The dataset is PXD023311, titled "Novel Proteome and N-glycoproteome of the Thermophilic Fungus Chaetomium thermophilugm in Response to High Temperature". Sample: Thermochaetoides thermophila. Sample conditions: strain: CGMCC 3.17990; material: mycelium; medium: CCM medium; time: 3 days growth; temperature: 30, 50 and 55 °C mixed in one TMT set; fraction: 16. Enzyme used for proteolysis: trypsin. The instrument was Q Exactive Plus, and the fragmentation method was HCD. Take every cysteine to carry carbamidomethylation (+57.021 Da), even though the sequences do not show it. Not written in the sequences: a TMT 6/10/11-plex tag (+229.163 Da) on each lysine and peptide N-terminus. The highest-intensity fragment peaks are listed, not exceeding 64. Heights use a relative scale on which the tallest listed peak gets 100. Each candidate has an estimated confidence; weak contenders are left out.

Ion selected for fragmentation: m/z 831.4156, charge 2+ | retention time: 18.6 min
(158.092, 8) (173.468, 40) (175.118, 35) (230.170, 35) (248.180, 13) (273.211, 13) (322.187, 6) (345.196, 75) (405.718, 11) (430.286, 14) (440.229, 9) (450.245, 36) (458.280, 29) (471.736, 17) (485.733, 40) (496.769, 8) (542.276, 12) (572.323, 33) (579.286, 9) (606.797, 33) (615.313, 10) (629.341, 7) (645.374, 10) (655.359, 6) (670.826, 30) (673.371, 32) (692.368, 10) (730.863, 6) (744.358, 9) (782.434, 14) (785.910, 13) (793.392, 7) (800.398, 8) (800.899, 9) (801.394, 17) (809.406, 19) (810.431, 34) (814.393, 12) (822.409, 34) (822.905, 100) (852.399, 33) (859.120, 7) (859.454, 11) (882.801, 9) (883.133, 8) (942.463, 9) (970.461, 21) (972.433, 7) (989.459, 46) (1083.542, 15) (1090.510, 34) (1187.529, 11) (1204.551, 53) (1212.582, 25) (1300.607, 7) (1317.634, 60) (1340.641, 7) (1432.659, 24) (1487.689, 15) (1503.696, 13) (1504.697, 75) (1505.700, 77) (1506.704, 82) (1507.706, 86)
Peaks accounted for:
parent-NH3 2+	822.905
b1	345.196
y10	1317.634
y9	1204.551
y7	989.459
b6 2+	485.733
y3	450.245
intact tag	230.170
y1	175.118
parent-H2O 2+	822.409
b5	810.431
y8	1090.510
b8 2+	606.797
y6	852.399
b3	572.323
b4	673.371
b9 2+	670.826
b2	458.280
b8	1212.582
b6	970.461
b7	1083.542
a5	782.434
a2	430.286
b7 2+	542.276
b5 2+	405.718
y9-NH3	1187.529
a4	645.374
y5	692.368
a6	942.463
y4	579.286
b10 2+	744.358
y1-NH3	158.092
b9	1340.641
y7-NH3	972.433
y10-NH3	1300.607
b4-H2O	655.359
y2	322.187
First choice: DINTHCLEQFR
Chance of being right: 99%
Other possibilities: -
PTMs: only the fixed ones | Precursor mass error: -1.7 ppm | Intensity explained: 62% | Bond coverage: 10 of 10 | Taxon: Chaetomium thermophilum | Neutral mass: 1660.817 Da